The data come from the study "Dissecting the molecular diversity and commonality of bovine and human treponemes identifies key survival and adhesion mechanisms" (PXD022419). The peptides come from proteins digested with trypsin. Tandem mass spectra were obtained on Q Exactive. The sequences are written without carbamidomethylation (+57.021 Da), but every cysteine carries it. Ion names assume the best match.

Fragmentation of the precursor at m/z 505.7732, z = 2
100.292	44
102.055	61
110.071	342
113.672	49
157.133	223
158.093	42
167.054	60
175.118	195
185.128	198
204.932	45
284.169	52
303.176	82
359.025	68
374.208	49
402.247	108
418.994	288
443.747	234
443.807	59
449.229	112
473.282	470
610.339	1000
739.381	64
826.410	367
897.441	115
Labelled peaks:
175.118 → y_1 +R
303.176 → y_2 +Q
402.247 → y_3 +V
473.282 → y_4 +A
610.339 → y_5 +H
739.381 → y_6 +E
826.410 → y_7 +S
897.441 → y_8 +A
449.229 → y_8²⁺
185.128 → b_2 +LA
158.093 → y_1-NH3
157.133 → a_2
102.055 → imm. E
110.071 → imm. H
Peptide: LASEHAVQR
Match confidence: near certain
Also possible: -
Formula: C42H71N15O14
Matched intensity: 78%
Bonds covered: 8 of 8
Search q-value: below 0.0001
Protein match: Uncharacterized protein (HMPREF9195_00981, A0AA87NR40)